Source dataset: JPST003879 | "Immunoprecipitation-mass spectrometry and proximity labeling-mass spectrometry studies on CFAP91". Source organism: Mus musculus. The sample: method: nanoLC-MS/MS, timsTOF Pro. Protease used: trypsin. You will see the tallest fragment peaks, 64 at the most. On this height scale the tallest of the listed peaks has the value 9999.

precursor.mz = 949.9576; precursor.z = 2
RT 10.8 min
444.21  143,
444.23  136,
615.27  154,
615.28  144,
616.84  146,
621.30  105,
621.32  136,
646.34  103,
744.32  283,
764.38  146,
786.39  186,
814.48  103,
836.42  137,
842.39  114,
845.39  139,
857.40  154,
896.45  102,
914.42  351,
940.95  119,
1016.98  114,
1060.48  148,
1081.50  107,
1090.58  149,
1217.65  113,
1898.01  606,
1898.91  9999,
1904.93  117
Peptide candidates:
#1 [Carbamidomethyl]-WEIEELKENQVPGDR	35%
Neutral mass: 1897.901 Da
Assigned peaks:
m/z 444.21: y4
m/z 914.42: y8
m/z 615.27: b4
m/z 744.32: b5
m/z 857.40: b6
m/z 940.95: precursor-H2O++
m/z 1898.91: precursor